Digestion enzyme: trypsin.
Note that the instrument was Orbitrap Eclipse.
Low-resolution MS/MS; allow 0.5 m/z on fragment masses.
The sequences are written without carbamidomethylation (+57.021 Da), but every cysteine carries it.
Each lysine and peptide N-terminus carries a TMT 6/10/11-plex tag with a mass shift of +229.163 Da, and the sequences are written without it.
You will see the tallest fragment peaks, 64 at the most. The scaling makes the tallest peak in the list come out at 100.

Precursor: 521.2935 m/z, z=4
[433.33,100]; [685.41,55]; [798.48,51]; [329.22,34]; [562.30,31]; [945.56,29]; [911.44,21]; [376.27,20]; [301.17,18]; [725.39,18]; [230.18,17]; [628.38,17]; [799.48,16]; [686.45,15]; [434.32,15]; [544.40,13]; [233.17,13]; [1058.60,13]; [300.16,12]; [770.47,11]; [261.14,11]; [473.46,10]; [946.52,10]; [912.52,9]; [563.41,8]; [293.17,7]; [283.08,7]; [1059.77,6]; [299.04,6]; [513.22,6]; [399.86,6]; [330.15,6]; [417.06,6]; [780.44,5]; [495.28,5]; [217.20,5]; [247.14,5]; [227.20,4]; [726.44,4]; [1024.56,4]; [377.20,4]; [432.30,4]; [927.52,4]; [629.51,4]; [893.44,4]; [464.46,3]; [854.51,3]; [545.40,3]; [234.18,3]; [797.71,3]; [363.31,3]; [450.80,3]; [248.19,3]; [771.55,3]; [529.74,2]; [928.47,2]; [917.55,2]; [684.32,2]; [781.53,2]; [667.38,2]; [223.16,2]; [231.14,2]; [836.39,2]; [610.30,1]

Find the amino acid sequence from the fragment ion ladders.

Precursor record: m/z 521.2935 | charge 4+ | neutral mass 2081.145 Da.

The y series is read from the C-terminus and starts from water plus a proton (19.018):
y1 376.27: +357.25 = K(+229.16)
y2 433.33: +57.06 = G
y3 562.30: +128.97 = E
y4 725.39: +163.09 = Y
y5 854.51: +129.12 = E
y6 911.44: +56.93 = G
y7 1024.56: +113.12 = L/I
Last y -> MH+ (whole peptide): 1057.59 = an unread stretch

b series read N-terminus first; origin at a proton (1.007):
b1 329.22: +328.21 = V with the terminal +229.16
b3 513.22: +184.00 = possibly A + L/I, or P + S (order not shown)
b4 628.38: +115.16 = D
b5 685.41: +57.03 = G
b6 798.48: +113.07 = L/I
b7 945.56: +147.08 = F
b8 1058.60: +113.04 = L/I

What the steps support is V[184.00 Da]DGLFLLGEYEGK; they leave the rest open. Any L could be I.

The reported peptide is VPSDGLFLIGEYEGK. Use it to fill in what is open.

- PS: calculated 184.085, observed 184.00
Peptide mass: 2081.145 Da (calculated).

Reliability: 99%
Interpreted peaks: 217.20 = y2(2+); 301.17 = a1; 329.22 = b1; 363.31 = y4(2+); 376.27 = y1; 377.20 = y1+i; 433.33 = y2; 434.32 = y2+i; 473.46 = b7(2+); 495.28 = b3-18; 513.22 = b3; 544.40 = y3-18; 562.30 = y3; 563.41 = y3+i; 610.30 = b4-18; 628.38 = b4; 629.51 = b4+i; 667.38 = b5-18; 685.41 = b5; 686.45 = b5+i; 725.39 = y4; 726.44 = y4+i; 770.47 = a6; 780.44 = b6-18; 781.53 = b6-18+i; 798.48 = b6; 799.48 = b6+i; 854.51 = y5; 893.44 = y6-18; 911.44 = y6; 912.52 = y6+i; 927.52 = b7-18; 928.47 = b7-18+i; 945.56 = b7; 946.52 = b7+i; 1024.56 = y7; 1058.60 = b8; 1059.77 = b8+i